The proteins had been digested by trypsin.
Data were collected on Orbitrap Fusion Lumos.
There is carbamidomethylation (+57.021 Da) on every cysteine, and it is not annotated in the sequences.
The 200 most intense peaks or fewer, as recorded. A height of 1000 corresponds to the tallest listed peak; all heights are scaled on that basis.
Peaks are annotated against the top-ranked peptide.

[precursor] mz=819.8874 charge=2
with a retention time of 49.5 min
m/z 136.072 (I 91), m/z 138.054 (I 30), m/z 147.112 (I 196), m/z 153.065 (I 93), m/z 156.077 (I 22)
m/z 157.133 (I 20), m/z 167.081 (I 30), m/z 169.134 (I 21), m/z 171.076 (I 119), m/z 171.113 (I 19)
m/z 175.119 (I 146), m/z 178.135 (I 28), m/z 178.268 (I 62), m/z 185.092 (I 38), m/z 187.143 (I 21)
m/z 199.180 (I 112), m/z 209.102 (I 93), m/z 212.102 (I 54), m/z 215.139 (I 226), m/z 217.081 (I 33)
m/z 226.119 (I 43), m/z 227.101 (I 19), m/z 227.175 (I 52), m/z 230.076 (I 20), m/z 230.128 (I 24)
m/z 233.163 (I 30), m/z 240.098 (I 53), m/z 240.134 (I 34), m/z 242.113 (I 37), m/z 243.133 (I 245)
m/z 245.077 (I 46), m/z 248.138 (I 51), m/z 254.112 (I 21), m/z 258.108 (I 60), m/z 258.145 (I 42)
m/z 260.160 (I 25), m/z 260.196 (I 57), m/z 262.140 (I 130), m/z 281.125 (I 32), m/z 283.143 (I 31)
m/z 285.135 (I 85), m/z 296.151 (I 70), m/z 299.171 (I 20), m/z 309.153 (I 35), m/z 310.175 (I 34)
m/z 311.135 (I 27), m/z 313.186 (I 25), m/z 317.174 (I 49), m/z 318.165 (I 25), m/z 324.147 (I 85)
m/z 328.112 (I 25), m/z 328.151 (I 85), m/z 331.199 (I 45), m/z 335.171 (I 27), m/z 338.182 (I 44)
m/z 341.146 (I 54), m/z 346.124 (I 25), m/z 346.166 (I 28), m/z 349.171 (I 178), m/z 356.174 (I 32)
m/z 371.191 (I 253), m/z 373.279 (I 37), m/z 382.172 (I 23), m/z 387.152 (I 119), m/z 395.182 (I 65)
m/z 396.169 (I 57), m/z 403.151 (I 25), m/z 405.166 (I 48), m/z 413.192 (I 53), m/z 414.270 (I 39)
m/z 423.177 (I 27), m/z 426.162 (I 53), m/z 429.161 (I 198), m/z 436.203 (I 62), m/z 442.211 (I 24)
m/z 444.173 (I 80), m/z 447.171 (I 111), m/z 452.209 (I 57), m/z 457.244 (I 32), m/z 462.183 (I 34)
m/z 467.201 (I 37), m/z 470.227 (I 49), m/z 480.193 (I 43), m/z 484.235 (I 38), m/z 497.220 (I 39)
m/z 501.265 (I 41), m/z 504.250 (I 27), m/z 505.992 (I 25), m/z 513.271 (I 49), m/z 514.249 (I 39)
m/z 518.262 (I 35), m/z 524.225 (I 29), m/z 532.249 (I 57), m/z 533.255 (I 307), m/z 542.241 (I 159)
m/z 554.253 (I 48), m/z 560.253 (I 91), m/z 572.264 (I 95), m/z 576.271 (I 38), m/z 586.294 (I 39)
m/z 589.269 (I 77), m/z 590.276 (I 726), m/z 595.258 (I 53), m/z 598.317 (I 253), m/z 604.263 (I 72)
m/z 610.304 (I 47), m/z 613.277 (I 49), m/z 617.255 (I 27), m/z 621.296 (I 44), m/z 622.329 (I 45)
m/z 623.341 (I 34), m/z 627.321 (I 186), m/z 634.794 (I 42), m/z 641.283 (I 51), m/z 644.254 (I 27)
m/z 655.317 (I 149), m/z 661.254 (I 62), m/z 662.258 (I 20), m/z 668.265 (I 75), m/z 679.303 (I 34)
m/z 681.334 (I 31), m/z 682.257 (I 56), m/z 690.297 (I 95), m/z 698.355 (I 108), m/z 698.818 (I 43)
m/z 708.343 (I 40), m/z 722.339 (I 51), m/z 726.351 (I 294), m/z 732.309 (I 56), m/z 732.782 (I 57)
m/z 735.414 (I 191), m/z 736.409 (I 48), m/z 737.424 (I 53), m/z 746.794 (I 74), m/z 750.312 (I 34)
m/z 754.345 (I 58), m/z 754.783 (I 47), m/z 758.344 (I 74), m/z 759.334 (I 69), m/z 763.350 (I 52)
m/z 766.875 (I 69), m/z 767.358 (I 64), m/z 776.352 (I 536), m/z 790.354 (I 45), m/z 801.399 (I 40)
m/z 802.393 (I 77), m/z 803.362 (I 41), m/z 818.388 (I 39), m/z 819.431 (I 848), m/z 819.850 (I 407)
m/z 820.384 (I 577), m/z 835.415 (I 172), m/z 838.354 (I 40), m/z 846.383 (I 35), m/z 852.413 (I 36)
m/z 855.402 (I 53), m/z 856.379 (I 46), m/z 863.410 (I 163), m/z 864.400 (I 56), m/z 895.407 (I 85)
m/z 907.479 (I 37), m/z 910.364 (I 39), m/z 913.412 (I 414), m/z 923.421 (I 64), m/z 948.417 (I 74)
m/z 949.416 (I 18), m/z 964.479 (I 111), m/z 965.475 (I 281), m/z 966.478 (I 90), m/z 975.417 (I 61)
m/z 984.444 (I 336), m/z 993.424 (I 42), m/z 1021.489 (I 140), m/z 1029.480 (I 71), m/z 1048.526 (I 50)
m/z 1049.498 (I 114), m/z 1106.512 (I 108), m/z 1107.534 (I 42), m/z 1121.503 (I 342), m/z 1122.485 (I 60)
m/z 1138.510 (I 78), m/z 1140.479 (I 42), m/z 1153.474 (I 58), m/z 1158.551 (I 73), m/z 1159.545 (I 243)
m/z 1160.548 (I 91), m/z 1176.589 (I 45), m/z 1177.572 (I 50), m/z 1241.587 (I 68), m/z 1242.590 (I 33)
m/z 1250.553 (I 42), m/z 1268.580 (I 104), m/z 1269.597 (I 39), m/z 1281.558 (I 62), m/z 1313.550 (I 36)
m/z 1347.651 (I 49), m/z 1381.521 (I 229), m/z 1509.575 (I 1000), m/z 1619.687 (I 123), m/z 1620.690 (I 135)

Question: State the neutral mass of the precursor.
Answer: 1637.760 Da, where the mass equals 2 times (m/z − 1.00728).

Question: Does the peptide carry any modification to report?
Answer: None.

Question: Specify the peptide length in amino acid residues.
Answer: Number of residues: 14.

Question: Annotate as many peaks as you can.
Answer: 147.112 = y1, 167.081 = PS-H2O internal, 185.092 = PS internal, 209.102 = HA internal, 215.139 = a2, 240.098 = EQ-H2O internal, 242.113 = GPS internal, 243.133 = b2, 258.108 = EQ internal, 262.140 = y2, 285.135 = FH internal, 296.151 = HW-CO internal, 324.147 = HW internal, 349.171 = y3, 371.191 = b3, 387.152 = PSSD internal, 395.182 = AHW internal, 413.192 = QFH internal, 436.203 = y4, 518.262 = b4, 533.255 = y5, 572.264 = y6-H2O, 590.276 = y6, 627.321 = a5, 634.794 = y11++, 655.317 = b5, 698.355 = a6, 698.818 = y12++, 708.343 = b6-H2O, 726.351 = b6, 758.344 = y7-H2O, 759.334 = y7-NH3, 763.350 = y13++, 776.352 = y7, 835.415 = a7, 846.383 = b7-NH3, 863.410 = b7, 895.407 = y8-H2O, 913.412 = y8, 984.444 = y9, 1049.498 = b8, 1106.512 = b9, 1121.503 = y10, 1250.553 = y11-H2O, 1268.580 = y11

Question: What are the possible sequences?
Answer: LEQFHAHWGPSSDK [very strong]

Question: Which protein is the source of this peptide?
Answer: Carbonic anhydrase (g.38645, A0A1B6EM51, Cuerna arida), residues 88 to 101 (not unique: other genes encoding it, 1).